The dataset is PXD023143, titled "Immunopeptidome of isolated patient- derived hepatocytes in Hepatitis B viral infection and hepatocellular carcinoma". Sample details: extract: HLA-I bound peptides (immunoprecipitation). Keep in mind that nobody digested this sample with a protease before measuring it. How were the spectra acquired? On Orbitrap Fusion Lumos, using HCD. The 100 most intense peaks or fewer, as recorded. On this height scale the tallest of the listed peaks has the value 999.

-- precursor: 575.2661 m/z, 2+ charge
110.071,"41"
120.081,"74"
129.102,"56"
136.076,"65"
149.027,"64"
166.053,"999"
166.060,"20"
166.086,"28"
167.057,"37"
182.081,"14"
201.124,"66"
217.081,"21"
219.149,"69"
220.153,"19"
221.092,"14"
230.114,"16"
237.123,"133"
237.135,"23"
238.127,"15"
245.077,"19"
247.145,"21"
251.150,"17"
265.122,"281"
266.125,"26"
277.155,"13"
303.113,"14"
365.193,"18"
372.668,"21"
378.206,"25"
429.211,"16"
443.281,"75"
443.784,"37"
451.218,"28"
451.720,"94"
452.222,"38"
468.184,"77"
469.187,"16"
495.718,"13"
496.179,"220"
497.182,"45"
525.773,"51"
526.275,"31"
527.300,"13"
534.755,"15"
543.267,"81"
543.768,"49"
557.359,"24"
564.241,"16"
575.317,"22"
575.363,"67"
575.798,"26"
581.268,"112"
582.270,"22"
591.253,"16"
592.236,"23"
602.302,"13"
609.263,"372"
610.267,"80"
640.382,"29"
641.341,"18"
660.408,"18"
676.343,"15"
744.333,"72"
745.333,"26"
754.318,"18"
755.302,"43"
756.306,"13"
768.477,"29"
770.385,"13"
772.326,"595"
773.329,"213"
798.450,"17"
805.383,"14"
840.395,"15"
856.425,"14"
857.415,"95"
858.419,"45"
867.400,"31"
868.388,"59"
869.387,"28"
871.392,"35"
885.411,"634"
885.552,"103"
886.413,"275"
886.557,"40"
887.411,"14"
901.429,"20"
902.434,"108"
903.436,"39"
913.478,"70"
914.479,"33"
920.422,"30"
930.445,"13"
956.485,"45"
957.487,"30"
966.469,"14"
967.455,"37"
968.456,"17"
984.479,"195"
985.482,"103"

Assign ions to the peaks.
166.053 y1
265.122 y2
378.206 y3
245.077 b2
496.179 b4
609.263 b5
772.326 b6
885.411 b7
984.479 b8
201.124 y2-64
591.253 b5-18
592.236 b5-17
754.318 b6-18
755.302 b6-17
867.400 b7-18
868.388 b7-17
966.469 b8-18
967.455 b8-17
217.081 a2
468.184 a4
581.268 a5
744.333 a6
857.415 a7
956.485 a8
543.267 parent-64^2+
251.150 internal HL
277.155 internal LY
365.193 internal NHL
527.300 internal HLYL
110.071 immonium H
136.076 immonium Y
167.057 y1 isotope
266.125 y2 isotope
469.187 a4 isotope
497.182 b4 isotope
543.768 parent-64^2+ isotope
582.270 a5 isotope
610.267 b5 isotope
745.333 a6 isotope
756.306 b6-17 isotope
773.329 b6 isotope
858.419 a7 isotope
869.387 b7-17 isotope
886.413 b7 isotope
887.411 b7 2nd isotope
957.487 a8 isotope
968.456 b8-17 isotope
985.482 b8 isotope

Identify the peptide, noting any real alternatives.
* DENHLYLVM(ox): 99%

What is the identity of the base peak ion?
Ion: y1. m/z: 166.053. Corresponds to the last residue (M), charge 1+.

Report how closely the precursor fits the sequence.
Taking 575.2659 as the calculated m/z, the error equals +0.4 ppm.

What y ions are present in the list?
y1, y2 and y3.